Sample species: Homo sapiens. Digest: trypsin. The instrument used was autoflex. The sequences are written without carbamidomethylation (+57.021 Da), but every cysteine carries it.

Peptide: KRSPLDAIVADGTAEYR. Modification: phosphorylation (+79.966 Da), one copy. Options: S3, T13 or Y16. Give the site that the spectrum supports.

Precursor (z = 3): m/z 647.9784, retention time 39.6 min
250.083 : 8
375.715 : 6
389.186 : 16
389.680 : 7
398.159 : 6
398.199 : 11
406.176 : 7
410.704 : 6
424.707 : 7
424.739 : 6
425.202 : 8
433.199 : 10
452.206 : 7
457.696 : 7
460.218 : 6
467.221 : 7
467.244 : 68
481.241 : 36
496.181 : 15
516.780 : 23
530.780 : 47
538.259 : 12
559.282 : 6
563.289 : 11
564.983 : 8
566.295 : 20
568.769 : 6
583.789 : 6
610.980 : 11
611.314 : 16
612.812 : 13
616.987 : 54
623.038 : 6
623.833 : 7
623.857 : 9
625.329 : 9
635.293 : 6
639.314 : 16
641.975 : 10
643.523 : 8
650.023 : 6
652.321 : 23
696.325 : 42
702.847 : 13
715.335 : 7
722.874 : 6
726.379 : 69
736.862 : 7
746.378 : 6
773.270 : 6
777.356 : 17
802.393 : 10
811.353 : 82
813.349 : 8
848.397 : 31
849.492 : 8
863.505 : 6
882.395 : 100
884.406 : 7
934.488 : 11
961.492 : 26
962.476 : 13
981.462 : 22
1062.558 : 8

The peptide is KRS(ph)PLDAIVADGTAEYR; the site is S3. Agreement with b9²⁺ at 530.780, y7 at 811.353 and y8 at 882.395 is found for S3 but not for T13. Checked against b9²⁺ at 530.780, y7 at 811.353 and y8 at 882.395: S3 fits, no fit for Y16.

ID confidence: almost certain
What each peak is:
882.395  y8
811.353  y7
530.780  b9²⁺
696.325  y6
481.241  b8²⁺
848.397  b7
961.492  b8
652.321  b12²⁺
981.462  y9
566.295  b10²⁺
777.356  b6
639.314  y5
389.186  b6²⁺
702.847  b13²⁺
538.259  y4
641.975  precursor-H2O³⁺
467.221  y3
736.862  y14-H2O²⁺
884.406  b16²⁺
424.707  b7²⁺
406.176  y7²⁺
452.206  b3
375.715  b7-H3PO4²⁺
863.505  b8-H3PO4